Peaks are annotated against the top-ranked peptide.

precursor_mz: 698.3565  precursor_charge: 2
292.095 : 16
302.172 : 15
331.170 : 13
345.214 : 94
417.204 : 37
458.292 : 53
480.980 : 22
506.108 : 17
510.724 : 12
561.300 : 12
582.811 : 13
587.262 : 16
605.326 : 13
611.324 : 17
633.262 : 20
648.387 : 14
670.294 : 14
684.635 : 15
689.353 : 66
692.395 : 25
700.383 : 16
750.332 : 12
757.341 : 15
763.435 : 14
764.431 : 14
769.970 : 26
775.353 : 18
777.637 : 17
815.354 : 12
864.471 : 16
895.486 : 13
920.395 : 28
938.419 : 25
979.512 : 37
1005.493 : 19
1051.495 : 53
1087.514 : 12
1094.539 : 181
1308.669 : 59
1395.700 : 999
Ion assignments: 302.172 (b2) | 345.214 (y3) | 417.204 (b3) | 458.292 (y4) | 633.262 (b5) | 689.353 (parent-18^2) | 692.395 (y6) | 757.341 (b7-18) | 763.435 (y7) | 775.353 (b7) | 864.471 (y8) | 920.395 (b8-18) | 938.419 (b8) | 979.512 (y9) | 1051.495 (b9) | 1094.539 (y10) | 1308.669 (y11) | 1395.700 (parent)
Top hit: SK(+86.04)DDTAAYLPTK
Reliability: highly likely, 90%
Modified residues: hydroxyisobutyrylation on K2
Formula: C61H98N14O23
Precursor mass error: +4.0 ppm
Bonds covered: 9 of 11
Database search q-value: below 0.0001
From protein: HEAT repeat-containing protein 5B (Heatr5b, Q8C547)
Residues: 101-112
Species: Mus musculus
Observed mass: 1394.698 Da

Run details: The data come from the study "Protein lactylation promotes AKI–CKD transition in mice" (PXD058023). This sample is of Mus musculus origin. Sample details: material: kidney. Proteins were digested with trypsin. Spectrometer: timsTOF Pro. The software merged each recognised isotope cluster into one peak at charge 1.